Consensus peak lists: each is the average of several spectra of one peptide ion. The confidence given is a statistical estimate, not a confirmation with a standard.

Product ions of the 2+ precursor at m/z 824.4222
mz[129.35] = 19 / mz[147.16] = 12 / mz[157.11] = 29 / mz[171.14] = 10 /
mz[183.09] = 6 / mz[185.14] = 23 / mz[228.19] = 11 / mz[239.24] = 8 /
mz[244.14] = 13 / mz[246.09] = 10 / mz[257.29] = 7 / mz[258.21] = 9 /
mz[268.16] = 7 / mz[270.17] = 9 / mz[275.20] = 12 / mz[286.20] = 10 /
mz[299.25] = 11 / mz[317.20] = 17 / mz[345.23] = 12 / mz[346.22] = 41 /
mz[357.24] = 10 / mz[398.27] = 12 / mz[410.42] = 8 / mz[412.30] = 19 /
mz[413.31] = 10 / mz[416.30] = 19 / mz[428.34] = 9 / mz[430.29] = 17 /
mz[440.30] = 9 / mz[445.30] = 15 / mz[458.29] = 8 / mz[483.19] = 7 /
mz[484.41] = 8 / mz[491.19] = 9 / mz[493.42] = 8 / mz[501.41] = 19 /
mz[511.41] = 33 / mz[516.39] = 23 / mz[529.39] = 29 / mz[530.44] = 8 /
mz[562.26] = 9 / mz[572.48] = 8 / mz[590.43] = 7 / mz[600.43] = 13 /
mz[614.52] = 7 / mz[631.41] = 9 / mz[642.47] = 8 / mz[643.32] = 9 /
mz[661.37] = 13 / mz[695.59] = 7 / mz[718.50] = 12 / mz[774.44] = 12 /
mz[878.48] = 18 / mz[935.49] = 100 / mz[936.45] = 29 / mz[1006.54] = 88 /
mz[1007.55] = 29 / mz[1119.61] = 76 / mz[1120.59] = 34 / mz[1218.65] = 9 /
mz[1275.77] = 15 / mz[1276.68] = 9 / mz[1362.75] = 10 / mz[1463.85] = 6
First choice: AITSGVLAGC[Carbamidomethyl]SDAVAQK (confidence 0.99)
Chemical formula: C68H118N20O25S
Bonds covered: 15 of 16
Order taken from the database: A1-I2
Ions assigned: y1 +K 147.16, y2 +Q 275.20, y3 +A 346.22, y4 +V 445.30, y5 +A 516.39, y6 +D 631.41, y7 +S 718.50, y8 +C[Carbamidomethyl] 878.48, y9 +G 935.49, y10 +A 1006.54, y11 +L 1119.61, y12 +V 1218.65, y13 +G 1275.77, y14 +S 1362.75, y15 +T 1463.85, b2 +AI 185.14, b3 +T 286.20, b5 +SG 430.29, b6 +V 529.39, b7 +L 642.47, y2-H2O 257.29, y4-NH3 428.34, b3-H2O 268.16, b5-H2O 412.30, b6-H2O 511.41, b8-H2O 695.59, a2 157.11, a4 345.23, a6 501.41, a3 or y2-NH3 258.21, b6 iso1 530.44, y9 iso1 936.45, y10 iso1 1007.55, y11 iso1 1120.59, y13 iso1 1276.68

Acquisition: Taxonomy: Zea mays. The method of fragmentation was HCD. MS2 resolution: low (0.5 m/z tolerance).